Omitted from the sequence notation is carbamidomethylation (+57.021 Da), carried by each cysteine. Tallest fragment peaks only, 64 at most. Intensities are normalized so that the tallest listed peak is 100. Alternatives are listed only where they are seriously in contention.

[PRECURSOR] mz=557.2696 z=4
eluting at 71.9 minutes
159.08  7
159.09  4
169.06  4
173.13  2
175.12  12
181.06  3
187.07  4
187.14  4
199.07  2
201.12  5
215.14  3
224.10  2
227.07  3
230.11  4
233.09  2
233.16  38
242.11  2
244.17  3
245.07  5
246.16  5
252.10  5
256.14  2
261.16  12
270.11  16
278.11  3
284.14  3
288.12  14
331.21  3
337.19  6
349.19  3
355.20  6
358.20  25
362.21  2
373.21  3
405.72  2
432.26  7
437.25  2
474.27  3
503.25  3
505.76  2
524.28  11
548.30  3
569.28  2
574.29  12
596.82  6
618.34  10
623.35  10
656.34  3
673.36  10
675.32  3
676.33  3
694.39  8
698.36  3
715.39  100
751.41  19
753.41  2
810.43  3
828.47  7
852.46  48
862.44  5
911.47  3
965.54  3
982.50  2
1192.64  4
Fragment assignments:
- 175.12: y1
- 227.07: b2-H2O
- 245.07: b2
- 246.16: y2
- 337.19: y6^2
- 405.72: y7^2
- 503.25: y4
- 548.30: y10^2
- 569.28: y15^3
- 574.29: y5
- 596.82: y11^2
- 656.34: y6-NH3
- 673.36: y6
- 810.43: y7
- 911.47: y8
- 982.50: y9
- 1192.64: y11
Sequence: EDIYNFDHPLATHVAQEAR
P(correct): 0.99
Modified residues: none
Molecular formula: C98H144N28O32
Error: -0.4 ppm
Explained intensity: 16%
Backbone bonds with an ion: 12 of 18
Protein's organism: Cupriavidus metallidurans
Residues whose order the peaks leave open: E1-D2, I3-Y4, N5-H8, Q16-E17
Likely interfering peptide: FLTGAVSYVR (2+), giving b2 261.16, b3 362.21, y3 437.25, y4 524.28, y5 623.35, y6 694.39, y7 751.41, y8 852.46, y9 965.54

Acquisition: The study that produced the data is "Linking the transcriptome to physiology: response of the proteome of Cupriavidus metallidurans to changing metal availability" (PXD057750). The sample material stems from Cupriavidus metallidurans CH34. Sample conditions: medium: Tris-buffered mineral salt medium with sodium gluconate. Proteolysis: trypsin. The instrument in this experiment was Orbitrap Exploris 480; ions were fragmented by HCD.